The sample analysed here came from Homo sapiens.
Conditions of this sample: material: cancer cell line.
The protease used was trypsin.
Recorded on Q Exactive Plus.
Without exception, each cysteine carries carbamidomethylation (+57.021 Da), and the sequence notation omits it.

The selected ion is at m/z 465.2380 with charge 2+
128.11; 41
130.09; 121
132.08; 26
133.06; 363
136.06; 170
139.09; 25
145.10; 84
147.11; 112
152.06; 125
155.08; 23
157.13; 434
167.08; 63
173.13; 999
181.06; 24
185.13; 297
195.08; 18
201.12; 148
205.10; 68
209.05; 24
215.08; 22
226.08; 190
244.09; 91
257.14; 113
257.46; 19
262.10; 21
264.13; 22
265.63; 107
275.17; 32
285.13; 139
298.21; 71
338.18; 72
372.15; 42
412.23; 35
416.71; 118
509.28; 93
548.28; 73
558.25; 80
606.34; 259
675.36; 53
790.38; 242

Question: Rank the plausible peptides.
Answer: AILQNQEN (prob. 90%)

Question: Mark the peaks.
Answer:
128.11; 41 [unknown]
130.09; 121 [unknown]
132.08; 26 [unknown]
133.06; 363 [y1]
136.06; 170 [unknown]
139.09; 25 [unknown]
145.10; 84 [unknown]
147.11; 112 [unknown]
152.06; 125 [unknown]
155.08; 23 [unknown]
157.13; 434 [a2]
167.08; 63 [unknown]
173.13; 999 [unknown]
181.06; 24 [unknown]
185.13; 297 [b2]
195.08; 18 [unknown]
201.12; 148 [unknown]
205.10; 68 [unknown]
209.05; 24 [unknown]
215.08; 22 [unknown]
226.08; 190 [unknown]
244.09; 91 [y2-H2O]
257.14; 113 [unknown]
257.46; 19 [unknown]
262.10; 21 [y2]
264.13; 22 [unknown]
265.63; 107 [unknown]
275.17; 32 [unknown]
285.13; 139 [unknown]
298.21; 71 [b3]
338.18; 72 [unknown]
372.15; 42 [y3-H2O]
412.23; 35 [unknown]
416.71; 118 [unknown]
509.28; 93 [unknown]
548.28; 73 [unknown]
558.25; 80 [unknown]
606.34; 259 [unknown]
675.36; 53 [unknown]
790.38; 242 [unknown]

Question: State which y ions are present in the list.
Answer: y1 and y2.

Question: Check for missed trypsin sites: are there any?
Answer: Zero.